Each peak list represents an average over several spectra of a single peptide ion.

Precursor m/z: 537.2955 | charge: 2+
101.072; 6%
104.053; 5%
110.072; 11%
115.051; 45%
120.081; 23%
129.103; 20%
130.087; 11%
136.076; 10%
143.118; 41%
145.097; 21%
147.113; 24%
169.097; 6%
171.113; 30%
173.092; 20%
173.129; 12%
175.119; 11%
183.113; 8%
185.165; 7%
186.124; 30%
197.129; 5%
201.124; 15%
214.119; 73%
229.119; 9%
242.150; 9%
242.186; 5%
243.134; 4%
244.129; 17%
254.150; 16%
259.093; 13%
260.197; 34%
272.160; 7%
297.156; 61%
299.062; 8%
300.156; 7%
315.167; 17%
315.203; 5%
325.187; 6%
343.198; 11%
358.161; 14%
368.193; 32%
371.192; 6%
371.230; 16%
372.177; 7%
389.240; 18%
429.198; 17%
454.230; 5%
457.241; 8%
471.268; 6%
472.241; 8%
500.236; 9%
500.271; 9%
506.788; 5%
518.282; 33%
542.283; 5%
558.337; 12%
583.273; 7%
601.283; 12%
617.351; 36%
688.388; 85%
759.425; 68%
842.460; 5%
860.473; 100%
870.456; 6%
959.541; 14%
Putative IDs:
1) (carb)-AVTAAVEELK: high, 99%
Elemental formula: C46H80N12O17 | Cleavages seen: 9 of 9 | Protein: Chaperonin GroEL (groEL, P0A6F5) | Position in protein: 123-132 | Organism: Escherichia coli | Residues the ladder does not order: none
Peak annotations:
- b(1), 115.051
- y(1)-H2O, 129.103
- y(1)-NH3, 130.087
- AV-CO internal, 143.118
- TA-CO internal, 145.097
- y(1), 147.113
- AV internal, 171.113
- TA internal, 173.092
- VT-CO internal, 173.129
- VT-H2O internal, 183.113
- a(2), 186.124
- VT internal, 201.124
- b(2), 214.119
- VE internal, 229.119
- AAV internal, 242.150
- y(2)-H2O, 242.186
- EL internal, 243.134
- TAA internal, 244.129
- VTA-H2O internal, 254.150
- EE internal, 259.093
- y(2), 260.197
- VTA internal, 272.160
- b(3)-H2O, 297.156
- AVE internal, 300.156
- b(3), 315.167
- VTAA internal, 343.198
- VEE internal, 358.161
- b(4)-H2O, 368.193
- AAVE internal, 371.192
- y(3)-H2O, 371.230
- EEL internal, 372.177
- y(3), 389.240
- AVEE internal, 429.198
- b(5), 457.241
- y(9)-H2O++, 471.268
- y(4)-H2O, 500.271
- y(4), 518.282
- y(5), 617.351
- y(6), 688.388
- y(7), 759.425
- y(8)-H2O, 842.460
- y(8), 860.473
- y(9), 959.541

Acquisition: The sample derives from Escherichia coli. Fragmentation used: HCD.